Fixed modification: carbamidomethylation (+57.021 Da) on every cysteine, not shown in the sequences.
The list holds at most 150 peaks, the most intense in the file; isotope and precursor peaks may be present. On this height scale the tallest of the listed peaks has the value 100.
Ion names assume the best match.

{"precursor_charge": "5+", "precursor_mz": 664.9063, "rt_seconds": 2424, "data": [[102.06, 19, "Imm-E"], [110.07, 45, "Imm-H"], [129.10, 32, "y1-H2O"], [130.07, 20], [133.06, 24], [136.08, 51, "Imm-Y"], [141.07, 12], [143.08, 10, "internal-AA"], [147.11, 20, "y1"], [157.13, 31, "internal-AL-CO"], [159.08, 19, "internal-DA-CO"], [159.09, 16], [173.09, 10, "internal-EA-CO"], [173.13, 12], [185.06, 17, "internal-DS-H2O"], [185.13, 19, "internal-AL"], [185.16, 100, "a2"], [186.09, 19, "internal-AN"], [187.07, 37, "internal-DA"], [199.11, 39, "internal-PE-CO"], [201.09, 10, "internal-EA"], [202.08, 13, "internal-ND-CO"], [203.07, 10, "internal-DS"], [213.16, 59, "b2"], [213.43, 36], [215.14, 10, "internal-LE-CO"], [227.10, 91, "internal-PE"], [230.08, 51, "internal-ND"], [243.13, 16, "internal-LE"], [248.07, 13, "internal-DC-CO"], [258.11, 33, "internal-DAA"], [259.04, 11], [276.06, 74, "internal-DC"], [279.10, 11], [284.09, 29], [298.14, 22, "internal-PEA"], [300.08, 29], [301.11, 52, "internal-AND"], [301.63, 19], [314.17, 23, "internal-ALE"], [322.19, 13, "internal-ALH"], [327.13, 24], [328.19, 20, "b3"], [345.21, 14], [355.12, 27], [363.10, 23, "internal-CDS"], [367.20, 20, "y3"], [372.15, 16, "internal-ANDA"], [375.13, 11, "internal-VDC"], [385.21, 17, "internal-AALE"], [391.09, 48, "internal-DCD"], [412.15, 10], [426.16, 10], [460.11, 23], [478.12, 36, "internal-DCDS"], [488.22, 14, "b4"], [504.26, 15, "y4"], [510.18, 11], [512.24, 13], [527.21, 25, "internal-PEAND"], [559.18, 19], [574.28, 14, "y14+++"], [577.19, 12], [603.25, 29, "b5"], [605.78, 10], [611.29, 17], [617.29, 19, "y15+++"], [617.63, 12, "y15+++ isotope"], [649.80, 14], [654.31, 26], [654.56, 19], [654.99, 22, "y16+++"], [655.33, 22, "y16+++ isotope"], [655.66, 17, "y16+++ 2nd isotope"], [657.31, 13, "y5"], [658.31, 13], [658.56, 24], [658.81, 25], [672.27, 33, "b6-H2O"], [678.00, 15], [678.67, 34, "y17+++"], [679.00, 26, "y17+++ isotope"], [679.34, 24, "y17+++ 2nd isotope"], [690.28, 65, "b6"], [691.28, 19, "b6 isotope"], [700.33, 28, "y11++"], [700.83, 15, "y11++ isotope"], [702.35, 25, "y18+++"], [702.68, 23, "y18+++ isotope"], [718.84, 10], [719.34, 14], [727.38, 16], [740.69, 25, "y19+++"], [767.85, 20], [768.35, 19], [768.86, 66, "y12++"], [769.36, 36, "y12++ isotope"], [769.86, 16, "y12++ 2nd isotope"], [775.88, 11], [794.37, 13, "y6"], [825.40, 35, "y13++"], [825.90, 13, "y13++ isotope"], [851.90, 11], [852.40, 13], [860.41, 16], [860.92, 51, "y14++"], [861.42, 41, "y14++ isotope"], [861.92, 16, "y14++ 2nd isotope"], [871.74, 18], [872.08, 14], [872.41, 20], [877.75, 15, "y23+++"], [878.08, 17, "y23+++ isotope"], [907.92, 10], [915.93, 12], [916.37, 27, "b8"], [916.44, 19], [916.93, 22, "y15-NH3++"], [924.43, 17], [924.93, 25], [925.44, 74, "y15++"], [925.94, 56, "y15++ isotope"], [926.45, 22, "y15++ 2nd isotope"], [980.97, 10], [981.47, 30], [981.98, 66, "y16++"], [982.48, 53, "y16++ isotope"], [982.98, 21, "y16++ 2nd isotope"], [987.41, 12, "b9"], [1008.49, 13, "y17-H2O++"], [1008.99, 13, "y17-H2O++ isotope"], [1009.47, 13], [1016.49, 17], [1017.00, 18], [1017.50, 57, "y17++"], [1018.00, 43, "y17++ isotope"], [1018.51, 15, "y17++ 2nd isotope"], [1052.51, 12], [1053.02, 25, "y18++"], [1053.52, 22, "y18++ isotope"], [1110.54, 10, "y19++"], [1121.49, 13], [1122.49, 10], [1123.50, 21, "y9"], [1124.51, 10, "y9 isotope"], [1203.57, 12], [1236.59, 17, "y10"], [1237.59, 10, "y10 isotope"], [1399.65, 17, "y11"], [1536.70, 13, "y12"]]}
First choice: IVDCDSPEANDAALEALHYINTNHH(+15.99)HGYK, favoured, 75% or IVDCDSPEANDAALEALHYINTNHHH(+15.99)GYK, outside chance, 10% or IVDCDSPEANDAALEALHYINTNH(+15.99)HHGYK, outside chance, 5%

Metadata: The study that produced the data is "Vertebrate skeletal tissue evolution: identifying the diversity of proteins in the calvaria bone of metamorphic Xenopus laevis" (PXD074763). Sampled organism(s): Xenopus laevis. Recorded for this sample: material: calvaria bone (frontoparietal); time: stage NF60 (metamorphic tadpole). Enzyme used for proteolysis: trypsin. Fragmentation by HCD; spectra measured on Q Exactive HF-X.